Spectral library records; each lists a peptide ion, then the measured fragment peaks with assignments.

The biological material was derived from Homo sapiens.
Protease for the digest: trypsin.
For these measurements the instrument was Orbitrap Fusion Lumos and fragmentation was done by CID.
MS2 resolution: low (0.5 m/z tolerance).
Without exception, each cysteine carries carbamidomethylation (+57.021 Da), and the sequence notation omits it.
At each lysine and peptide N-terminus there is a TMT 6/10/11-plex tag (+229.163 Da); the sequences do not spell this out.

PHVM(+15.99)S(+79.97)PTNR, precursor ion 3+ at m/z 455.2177
218.81 76
230.26 83
232.75 89 b(2)^2+
278.90 67 y(5)-H3PO4^2+
282.45 142 b(3)^2+
352.36 62 y(6)-H3PO4^2+
355.93 156 b(4)^2+
358.36 146
369.75 63
384.52 75
390.36 999 y(3)
395.50 128
397.60 117
401.65 798 y(6)^2+ or y(7)-H3PO4^2+
406.32 152
407.71 295
410.82 127
412.74 190
416.60 226
427.14 80
428.57 479
430.61 612
433.97 659
436.26 92 a(2)
437.23 192
438.33 65
440.41 71
441.72 69 y(7)-H2O^2+
443.42 135
446.43 311
449.23 115
464.29 449 b(2)
487.26 420 y(4)
546.51 64 b(8)-H3PO4^2+
555.05 64
556.37 166 y(5)-H3PO4
563.40 120 b(3)
621.85 126
639.44 84
703.23 70 y(6)-H3PO4
Confidence: 0.98